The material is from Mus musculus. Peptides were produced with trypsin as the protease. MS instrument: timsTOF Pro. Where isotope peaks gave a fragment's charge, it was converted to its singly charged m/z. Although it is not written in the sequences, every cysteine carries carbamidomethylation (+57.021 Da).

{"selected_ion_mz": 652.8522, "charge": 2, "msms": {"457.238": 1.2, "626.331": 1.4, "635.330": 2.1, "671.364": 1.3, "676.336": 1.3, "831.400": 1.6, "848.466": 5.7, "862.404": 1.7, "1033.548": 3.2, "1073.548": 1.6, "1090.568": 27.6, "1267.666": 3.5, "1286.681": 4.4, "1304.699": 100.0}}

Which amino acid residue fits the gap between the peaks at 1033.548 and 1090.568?
The two peaks differ by 57.020; this matches glycine (G), residue mass 57.021.

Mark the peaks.
848.466  y6
1033.548  y8 +GQ
1090.568  y9 +G
457.238  b5
671.364  b6 +K[hydroxyisobutyryl]
831.400  b7 +C
1073.548  y9-NH3
1304.699  prec

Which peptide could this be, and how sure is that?
TLGGQK[hydroxyisobutyryl]CSVIR
Match confidence: 0.90